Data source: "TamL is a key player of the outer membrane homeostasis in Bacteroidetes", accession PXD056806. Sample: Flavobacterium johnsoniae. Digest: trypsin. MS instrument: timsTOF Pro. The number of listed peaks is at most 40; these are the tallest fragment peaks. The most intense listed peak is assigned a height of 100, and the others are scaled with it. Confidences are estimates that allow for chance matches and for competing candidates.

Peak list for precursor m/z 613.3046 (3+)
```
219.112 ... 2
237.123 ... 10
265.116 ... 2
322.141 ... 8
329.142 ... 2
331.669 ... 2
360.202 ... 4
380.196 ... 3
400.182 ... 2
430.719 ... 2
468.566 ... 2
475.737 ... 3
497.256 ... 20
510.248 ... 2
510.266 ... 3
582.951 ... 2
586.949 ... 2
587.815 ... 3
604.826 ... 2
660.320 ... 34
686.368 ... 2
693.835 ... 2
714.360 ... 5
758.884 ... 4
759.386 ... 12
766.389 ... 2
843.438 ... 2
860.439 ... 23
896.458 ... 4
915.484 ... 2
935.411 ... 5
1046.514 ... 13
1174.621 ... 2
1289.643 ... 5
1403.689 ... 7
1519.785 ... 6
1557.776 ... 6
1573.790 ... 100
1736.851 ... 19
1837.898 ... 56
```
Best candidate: TYGLNDKWTVYHNAR (high)
Mass error: +0.7 ppm | Intensity explained: 86% | Bonds covered: 12 of 14 | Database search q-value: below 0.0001 | Neutral mass: 1836.892 Da
Identified fragments: {"a2": 237.12, "b2": 265.12, "b3": 322.14, "y3": 360.20, "y6++": 380.20, "int GLND": 400.18, "y7++": 430.72, "y4": 497.26, "y9++": 587.82, "y5": 660.32, "y11-NH3++": 693.84, "y12++": 758.88, "y6": 759.39, "y7": 860.44, "y8": 1046.51, "y9": 1174.62, "y10": 1289.64, "y11": 1403.69, "y13": 1573.79, "y14": 1736.85, "parent": 1837.90}